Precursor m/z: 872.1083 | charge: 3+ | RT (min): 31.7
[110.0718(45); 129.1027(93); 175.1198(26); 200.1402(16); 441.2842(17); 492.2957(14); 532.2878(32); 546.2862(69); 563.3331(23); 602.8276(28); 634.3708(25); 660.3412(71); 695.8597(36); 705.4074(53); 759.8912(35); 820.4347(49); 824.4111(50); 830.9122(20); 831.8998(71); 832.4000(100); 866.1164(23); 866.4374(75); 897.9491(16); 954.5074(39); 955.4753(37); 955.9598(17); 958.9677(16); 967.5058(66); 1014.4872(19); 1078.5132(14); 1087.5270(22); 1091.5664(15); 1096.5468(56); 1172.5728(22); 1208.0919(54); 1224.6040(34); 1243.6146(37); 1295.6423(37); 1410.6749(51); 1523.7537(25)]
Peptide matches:
- KAAGLEQGQAHLDAQEFDAAAAVFR (very high, 99%)
PTMs: none
Formula: C114H176N34O37
Theoretical neutral mass: 2613.2936 Da
Mass error: +3.6 ppm
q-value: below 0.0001
Source protein: TPR domain protein (DVU_3112, Q726J5)
Protein positions: 116-140
Precursor neutral mass: 2613.303 Da
Stretches of unproven order: G4-L5, E6-Q7, G8-Q9, A22-F24
Peak identities: imm(H) = 110.0718, y1 = 175.1198, b2 = 200.1402, b5 = 441.2842, y4 = 492.2957, b11++ = 546.2862, y5 = 563.3331, b12++ = 602.8276, y6 = 634.3708, b13++ = 660.3412, b14++ = 695.8597, y7 = 705.4074, b15++ = 759.8912, y8 = 820.4347, b16++ = 824.4111, y15++ = 830.9122, y16++ = 866.4374, b17++ = 897.9491, b10 = 954.5074, y18++ = 958.9677, y9 = 967.5058, y19-NH3++ = 1014.4872, y20++ = 1087.5270, b11 = 1091.5664, y10 = 1096.5468, y22++ = 1172.5728, y23++ = 1208.0919, y11 = 1224.6040, y24++ = 1243.6146, y12 = 1295.6423, y13 = 1410.6749, y14 = 1523.7537

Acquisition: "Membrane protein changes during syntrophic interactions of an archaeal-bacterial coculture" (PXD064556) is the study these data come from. Species listed for the study: Nitratidesulfovibrio vulgaris str. Hildenborough and Methanococcus maripaludis S2. Sample conditions: material: whole cells; medium: CCMA medium, anaerobic, 37 °C; time: stationary phase. The proteins underwent trypsin digestion. Which instrument and fragmentation? Orbitrap Exploris 480 and HCD.